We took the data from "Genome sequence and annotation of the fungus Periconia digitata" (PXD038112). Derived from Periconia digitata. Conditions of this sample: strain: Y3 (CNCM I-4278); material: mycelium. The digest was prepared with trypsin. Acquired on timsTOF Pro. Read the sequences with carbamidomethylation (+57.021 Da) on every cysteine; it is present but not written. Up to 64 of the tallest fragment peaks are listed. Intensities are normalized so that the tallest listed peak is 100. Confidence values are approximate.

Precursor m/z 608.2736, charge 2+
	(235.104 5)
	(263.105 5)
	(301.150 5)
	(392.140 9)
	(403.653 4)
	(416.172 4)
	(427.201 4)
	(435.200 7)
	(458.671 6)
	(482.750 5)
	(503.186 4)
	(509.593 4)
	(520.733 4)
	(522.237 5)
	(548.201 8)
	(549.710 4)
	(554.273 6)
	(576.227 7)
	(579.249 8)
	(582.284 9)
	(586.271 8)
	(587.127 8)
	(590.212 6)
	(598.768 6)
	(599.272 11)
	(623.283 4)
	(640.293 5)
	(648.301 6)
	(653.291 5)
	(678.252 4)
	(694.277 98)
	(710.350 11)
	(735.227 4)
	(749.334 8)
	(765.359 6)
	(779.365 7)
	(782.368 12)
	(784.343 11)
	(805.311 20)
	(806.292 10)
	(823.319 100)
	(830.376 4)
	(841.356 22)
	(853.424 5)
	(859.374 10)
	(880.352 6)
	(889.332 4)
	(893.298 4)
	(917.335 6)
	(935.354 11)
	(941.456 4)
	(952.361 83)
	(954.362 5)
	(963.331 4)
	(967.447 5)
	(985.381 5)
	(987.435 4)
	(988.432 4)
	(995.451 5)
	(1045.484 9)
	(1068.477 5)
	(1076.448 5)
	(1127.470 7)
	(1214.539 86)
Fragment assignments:
- b9, 782.368
- y8-H2O, 784.343
- precursor-H2O++, 599.272
- y9, 859.374
- b11, 967.447
- b7, 640.293
Call: EAGVGPEAAANTE (confidence 0.80) / anything else (confidence 0.20)
Precursor neutral mass: 1214.533 Da